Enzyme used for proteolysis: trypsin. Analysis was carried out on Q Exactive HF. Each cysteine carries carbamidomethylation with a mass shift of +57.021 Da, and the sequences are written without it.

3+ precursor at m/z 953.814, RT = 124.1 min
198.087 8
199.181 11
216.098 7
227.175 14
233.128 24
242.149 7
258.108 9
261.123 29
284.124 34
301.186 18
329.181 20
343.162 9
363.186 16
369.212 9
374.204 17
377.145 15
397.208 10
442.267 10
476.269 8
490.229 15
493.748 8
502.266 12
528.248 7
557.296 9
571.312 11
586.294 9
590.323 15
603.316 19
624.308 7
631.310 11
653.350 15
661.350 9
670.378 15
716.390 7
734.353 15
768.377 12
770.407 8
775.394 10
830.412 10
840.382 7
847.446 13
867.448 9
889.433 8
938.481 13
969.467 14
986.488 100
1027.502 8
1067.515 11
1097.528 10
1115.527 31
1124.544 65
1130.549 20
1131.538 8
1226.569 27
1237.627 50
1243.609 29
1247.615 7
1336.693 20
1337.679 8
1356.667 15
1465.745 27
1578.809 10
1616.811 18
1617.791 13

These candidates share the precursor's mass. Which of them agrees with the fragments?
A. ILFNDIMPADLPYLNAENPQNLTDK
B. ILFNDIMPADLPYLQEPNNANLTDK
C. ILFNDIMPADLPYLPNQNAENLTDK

B
Ion types: b and y; matched: 11 for A, 17 for B and 11 for C.

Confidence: 99%
Interpreted peaks:
  363.19 y3
  476.27 y4
  590.32 y5
  661.35 y6
  775.39 y7
  889.43 y8
  986.49 y9
  493.75 y9^2
  1115.53 y10
  1243.61 y11
  1356.67 y12
  227.18 b2
  603.32 b5
  716.39 b6
  847.45 b7
  1130.55 b10
  1616.81 b14
  969.47 y9-NH3
  1097.53 y10-H2O
  1226.57 y11-NH3
  586.29 b5-NH3
  830.41 b7-NH3
  199.18 a2
  233.13 internal-PY-CO
  242.15 internal-LQ
  258.11 internal-QE
  261.12 internal-PY
  284.12 internal-PAD
  329.18 internal-NLT
  343.16 internal-NDI
  374.20 internal-LPY
  377.15 internal-FND
  397.21 internal-PADL
  490.23 internal-LFND
  502.27 internal-PYLQ
  624.31 internal-PNNANL
  631.31 internal-PYLQE